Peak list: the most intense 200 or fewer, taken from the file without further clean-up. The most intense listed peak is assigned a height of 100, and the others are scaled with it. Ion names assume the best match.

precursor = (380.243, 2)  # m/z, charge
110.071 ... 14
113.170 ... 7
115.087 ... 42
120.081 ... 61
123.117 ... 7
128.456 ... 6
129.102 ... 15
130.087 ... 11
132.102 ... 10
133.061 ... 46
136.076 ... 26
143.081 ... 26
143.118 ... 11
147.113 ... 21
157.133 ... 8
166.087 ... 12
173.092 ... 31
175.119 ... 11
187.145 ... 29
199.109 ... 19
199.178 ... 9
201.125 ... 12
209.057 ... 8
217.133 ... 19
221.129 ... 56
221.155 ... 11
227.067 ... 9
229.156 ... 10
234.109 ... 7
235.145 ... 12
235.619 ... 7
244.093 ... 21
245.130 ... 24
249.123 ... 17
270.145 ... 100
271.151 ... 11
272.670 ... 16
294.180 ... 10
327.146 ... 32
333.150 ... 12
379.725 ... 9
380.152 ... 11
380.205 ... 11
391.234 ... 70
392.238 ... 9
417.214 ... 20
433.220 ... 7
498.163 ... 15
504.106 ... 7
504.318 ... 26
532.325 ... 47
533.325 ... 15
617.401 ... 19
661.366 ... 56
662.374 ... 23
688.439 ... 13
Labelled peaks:
ion	m/z
y1 +K	147.113
y2 +F	294.180
y3 +P	391.234
y4 +L	504.318
y5 +L	617.401
y6 +A	688.439
b2 +AA	143.081
y1-H2O	129.102
y1-NH3	130.087
a2	115.087
Imm-F	120.081
y3 isotope	392.238
Sequences that fit:
1. AALLPFK (firm)
PTMs: none | Theoretical neutral mass: 758.4691 Da | Bond coverage: 6 of 6 | From protein: Valine--tRNA ligase (vars1, F1Q740) | Position in protein: 156-162 | Protein's organism: Danio rerio | Cleavage: one end was not made by the enzyme | Stretches of unproven order: none

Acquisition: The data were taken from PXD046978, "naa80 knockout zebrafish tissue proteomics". Origin (species): Danio rerio. Zebrafish carrying CRISPR knockout alleles of naa80, the actin N-terminal acetyltransferase, were used to test whether Naa80 acetylates actins in vivo. Skeletal muscle, heart and gut from wild-type, heterozygous and homozygous (two allele) adult fish were analysed by shotgun proteomics to read actin N-terminal acetylation status. Experimental condition: material: gut; genotype: wild type. Proteins were proteolysed with trypsin. MS instrument: Orbitrap Exploris 480 | fragmentation: HCD.